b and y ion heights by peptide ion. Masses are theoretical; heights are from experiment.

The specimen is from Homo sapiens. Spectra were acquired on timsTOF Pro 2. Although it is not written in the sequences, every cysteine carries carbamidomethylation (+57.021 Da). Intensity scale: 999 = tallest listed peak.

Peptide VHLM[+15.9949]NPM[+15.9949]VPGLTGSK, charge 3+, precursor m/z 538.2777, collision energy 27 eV
237.135 583 b2
350.219 326 b3
354.679 452 b6(2+)
379.724 276 y8(2+)
392.214 33 y4
428.196 509 b7(2+)
477.730 509 b8(2+)
501.768 602 y10(2+)
505.298 364 y5
562.320 271 y6
611.297 999 b5
611.310 454 b11(2+)
659.372 963 y7
758.441 276 y8
855.385 359 b7
905.476 211 y9
954.454 241 b8

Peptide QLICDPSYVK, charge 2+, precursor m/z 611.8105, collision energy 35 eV
246.181 365 y2
355.234 688 b3
409.245 369 y3
496.277 393 y4
593.329 999 y5
708.356 338 y6
814.376 249 b7
868.387 404 y7
981.471 486 y8

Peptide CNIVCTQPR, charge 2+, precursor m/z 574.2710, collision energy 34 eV
272.172 437 y2
275.081 479 b2
388.165 699 b3
400.230 749 y3
501.278 754 y4
661.309 999 y5
760.377 533 y6
873.461 458 y7
876.370 487 b7

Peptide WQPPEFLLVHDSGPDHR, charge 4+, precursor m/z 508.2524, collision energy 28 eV
312.178 999 y2
315.145 381 b2
427.205 477 y3
460.702 491 y8(2+)
509.251 477 b4
510.236 621 y9(2+)
524.258 470 y4
566.778 385 y10(2+)
581.279 533 y5
638.293 512 b5
668.311 582 y6
761.376 466 y13(2+)
783.338 417 y7
785.362 900 b6
809.902 512 y14(2+)
920.397 184 y8
1132.549 187 y10

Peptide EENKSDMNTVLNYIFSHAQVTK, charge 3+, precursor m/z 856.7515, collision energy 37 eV
248.160 304 y2
259.092 567 b2
474.690 547 b8(2+)
501.230 687 b4
515.788 663 y9(2+)
525.214 532 b9(2+)
546.325 587 y5
588.262 903 b5
631.290 999 b11(2+)
654.341 276 y11(2+)
683.383 152 y6
688.312 603 b12(2+)
710.883 308 y12(2+)
760.417 579 y13(2+)
769.843 468 b13(2+)
770.416 556 y7
826.385 619 b14(2+)
917.484 995 y8
948.373 256 b8
990.996 500 y17(2+)
1030.568 655 y9
1034.512 296 y18(2+)
1049.420 208 b9
1111.513 767 b19(2+)
1148.489 655 b10
1161.047 591 b20(2+)
1193.631 384 y10
1261.573 180 b11
1420.758 352 y12
1538.679 224 b13

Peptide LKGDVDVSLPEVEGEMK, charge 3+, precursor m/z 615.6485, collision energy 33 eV
459.715 798 y8(2+)
464.217 598 y4
464.261 50 b9(2+)
513.303 889 b5
628.330 673 b6
692.328 592 y6
727.398 276 b7
814.430 999 b8
821.371 507 y7
918.424 336 y8